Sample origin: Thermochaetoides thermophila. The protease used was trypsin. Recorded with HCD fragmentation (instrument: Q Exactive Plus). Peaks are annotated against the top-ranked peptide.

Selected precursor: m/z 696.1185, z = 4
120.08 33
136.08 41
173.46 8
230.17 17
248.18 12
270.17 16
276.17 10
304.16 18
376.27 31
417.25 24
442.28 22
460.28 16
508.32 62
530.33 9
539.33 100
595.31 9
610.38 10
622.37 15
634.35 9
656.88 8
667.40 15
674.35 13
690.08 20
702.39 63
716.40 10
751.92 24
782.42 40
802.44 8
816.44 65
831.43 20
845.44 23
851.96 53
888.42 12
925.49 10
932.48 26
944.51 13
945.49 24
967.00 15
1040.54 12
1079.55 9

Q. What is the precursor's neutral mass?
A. Result 2780.445 Da; calc: (m/z − 1.00728) × 4.

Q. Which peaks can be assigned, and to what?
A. y4 = 442.28, y5 +P = 539.33, y5²⁺ = 270.17, y6 +Y = 702.39, y7 +E = 831.43, y8 +T = 932.48, y9 +F = 1079.55, b2 +[+229.1629]-MV = 460.28, b5²⁺ +PTK[+229.1629] = 508.32, b7²⁺ +PM = 622.37, b9²⁺ +C[+57.0215]V = 751.92, b10²⁺ +E = 816.44, b11²⁺ +A = 851.96, b12²⁺ +F = 925.49, b14²⁺ +TE = 1040.54, b13-H2O²⁺ = 967.00, Imm-F = 120.08, Imm-Y = 136.08, cleaved tag = 230.17

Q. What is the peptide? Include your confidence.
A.
#1 [+229.1629]-MVPTK[+229.1629]PMC[+57.0215]VEAFTEYPPLGR | very strong, 99%